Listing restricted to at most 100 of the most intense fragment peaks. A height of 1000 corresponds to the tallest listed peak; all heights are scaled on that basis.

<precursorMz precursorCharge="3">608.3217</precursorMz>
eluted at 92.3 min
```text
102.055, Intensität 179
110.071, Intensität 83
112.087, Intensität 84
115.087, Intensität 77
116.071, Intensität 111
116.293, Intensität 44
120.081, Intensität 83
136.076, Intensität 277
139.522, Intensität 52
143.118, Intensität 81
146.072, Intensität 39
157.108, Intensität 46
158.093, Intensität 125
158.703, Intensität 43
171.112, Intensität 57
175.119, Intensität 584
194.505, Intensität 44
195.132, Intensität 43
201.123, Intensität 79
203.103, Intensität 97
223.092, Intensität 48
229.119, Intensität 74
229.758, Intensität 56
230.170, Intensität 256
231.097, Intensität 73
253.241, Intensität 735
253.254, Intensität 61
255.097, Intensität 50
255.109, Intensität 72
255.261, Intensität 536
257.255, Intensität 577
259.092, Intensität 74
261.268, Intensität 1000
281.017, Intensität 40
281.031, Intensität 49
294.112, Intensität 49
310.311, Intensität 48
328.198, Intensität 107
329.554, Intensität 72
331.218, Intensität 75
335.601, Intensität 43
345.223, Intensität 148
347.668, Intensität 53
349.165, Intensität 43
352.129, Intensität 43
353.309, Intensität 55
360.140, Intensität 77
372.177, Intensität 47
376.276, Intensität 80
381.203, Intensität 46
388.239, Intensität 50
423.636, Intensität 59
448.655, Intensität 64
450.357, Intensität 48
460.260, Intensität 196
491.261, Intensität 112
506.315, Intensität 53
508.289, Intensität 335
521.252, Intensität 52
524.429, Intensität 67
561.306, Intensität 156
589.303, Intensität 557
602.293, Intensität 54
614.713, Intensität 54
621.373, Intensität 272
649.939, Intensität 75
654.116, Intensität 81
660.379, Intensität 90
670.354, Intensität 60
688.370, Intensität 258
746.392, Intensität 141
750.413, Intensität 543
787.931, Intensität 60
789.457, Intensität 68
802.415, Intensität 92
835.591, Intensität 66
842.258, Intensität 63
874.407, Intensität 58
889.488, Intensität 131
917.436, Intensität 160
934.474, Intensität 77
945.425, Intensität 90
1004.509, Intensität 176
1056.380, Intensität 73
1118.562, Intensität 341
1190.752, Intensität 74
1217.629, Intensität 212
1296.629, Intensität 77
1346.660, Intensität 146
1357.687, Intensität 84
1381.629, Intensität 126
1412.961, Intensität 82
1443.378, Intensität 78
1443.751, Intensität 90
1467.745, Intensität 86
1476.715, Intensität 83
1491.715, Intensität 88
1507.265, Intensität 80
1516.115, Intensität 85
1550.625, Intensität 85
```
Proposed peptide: (+229.16)-TEEVNDREIYGLR (high, 99%)
Modified residues: a TMT 6/10/11-plex tag on the N-terminus
Formula: C75[13C]4H128N21[15N]O27
Mass error: +0.5 ppm
Share of listed intensity explained: 43%
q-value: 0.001
Protein: DUF4590 domain-containing protein (MGAL_10B080377, A0A8B6GM98)
Position in protein: 735-747
Species: Mytilus galloprovincialis
Fragment assignments: [(102.055, "imm(E)"), (112.087, "imm(R-NH3)"), (136.076, "imm(Y)"), (157.108, "y1-H2O"), (158.093, "y1-NH3"), (175.119, "y1"), (230.170, "tag ion"), (328.198, "y3-NH3"), (331.218, "b1"), (345.223, "y3"), (460.260, "b2"), (491.261, "y4-NH3"), (508.289, "y4"), (561.306, "a3"), (589.303, "b3"), (621.373, "y5"), (660.379, "a4"), (670.354, "b4-H2O"), (688.370, "b4"), (750.413, "y6"), (802.415, "b5"), (889.488, "y7-NH3"), (917.436, "b6"), (1004.509, "y8-NH3"), (1118.562, "y9-NH3"), (1217.629, "y10-NH3"), (1346.660, "y11-NH3")]

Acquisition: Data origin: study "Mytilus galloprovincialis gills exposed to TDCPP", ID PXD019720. Organism of origin: Mytilus galloprovincialis. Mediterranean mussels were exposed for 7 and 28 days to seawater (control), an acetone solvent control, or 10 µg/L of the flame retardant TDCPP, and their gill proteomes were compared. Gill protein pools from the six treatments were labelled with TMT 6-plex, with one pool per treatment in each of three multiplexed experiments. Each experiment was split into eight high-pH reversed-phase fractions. The sample: run type: fraction series; material: gills; mixed conditions: control, solvent control (acetone) and TDCPP 10 µg/L at 7 and 28 days; extract: high pH reversed-phase peptide fraction; fraction: fraction 1. Protein digestion was performed with trypsin. Source instrument: LTQ Orbitrap Elite.